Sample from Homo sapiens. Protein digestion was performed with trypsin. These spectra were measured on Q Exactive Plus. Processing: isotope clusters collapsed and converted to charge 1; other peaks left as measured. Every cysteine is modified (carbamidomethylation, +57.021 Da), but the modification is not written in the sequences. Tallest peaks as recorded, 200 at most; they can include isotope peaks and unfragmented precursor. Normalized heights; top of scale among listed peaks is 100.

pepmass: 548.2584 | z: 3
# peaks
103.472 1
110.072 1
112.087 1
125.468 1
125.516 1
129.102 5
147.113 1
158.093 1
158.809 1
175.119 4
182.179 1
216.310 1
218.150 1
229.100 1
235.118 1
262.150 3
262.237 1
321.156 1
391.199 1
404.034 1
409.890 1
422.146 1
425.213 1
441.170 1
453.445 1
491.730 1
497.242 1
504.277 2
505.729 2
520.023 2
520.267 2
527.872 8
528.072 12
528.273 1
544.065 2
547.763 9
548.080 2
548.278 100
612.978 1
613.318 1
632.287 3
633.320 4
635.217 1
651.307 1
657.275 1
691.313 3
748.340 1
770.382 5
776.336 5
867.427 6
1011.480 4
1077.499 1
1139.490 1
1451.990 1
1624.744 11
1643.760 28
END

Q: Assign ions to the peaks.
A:
175.119: y1 +R
262.150: y2 +S
391.199: y3 +E
504.277: y4 +L
633.320: y5 +E
770.382: y6 +H
867.427: y7 +P
1011.480: y9 +GS
632.287: b5
776.336: b7 +GS
505.729: b9²⁺ +PH
1139.490: b10 +E
691.313: b12²⁺ +LE
158.093: y1-NH3
425.213: y7-H2O²⁺
497.242: y9-H2O²⁺
748.340: a7
110.072: H immonium
112.087: R-NH3 immonium

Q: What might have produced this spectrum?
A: RCTVDGSPHELESR (99%)

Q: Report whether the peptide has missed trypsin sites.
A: 1 found, after R1.

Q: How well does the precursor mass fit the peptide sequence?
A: The expected m/z is 548.2582, making the error +0.3 ppm.

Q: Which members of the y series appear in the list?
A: y1, y2, y3, y4, y5, y6, y7 and y9.

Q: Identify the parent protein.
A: Striatin-4 (STRN4, Q9NRL3), residues 336 to 349.